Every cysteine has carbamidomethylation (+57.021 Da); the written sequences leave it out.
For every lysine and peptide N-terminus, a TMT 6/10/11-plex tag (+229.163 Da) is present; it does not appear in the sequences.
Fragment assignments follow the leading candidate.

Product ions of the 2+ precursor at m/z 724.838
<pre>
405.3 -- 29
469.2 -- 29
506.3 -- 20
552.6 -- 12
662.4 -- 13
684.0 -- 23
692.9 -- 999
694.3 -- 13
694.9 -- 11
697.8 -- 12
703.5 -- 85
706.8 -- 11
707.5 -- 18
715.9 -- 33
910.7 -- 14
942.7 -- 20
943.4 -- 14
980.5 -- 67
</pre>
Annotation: 469.2 (y(3)), 506.3 (b(2)), 980.5 (b(7)), 715.9 (precursor-H2O 2+)
Proposed sequence: FESSGQDM[Oxidation]FR [uncertain, 60%]

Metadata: Organism(s): Homo sapiens. Sample details: run type: fraction series; strain: Jurkat; material: cells; health: T-cell acute lymphoblastic leukemia cell line; time: 4 hours; tmt channels: vehicle (DMSO) x3, ALV1 1 µM, ALV2 1 µM; fraction: 23. Proteins were digested with trypsin. The measurements used Orbitrap Fusion Lumos as the mass spectrometer and CID for fragmentation. The fragment scans are low resolution (about ±0.5 m/z).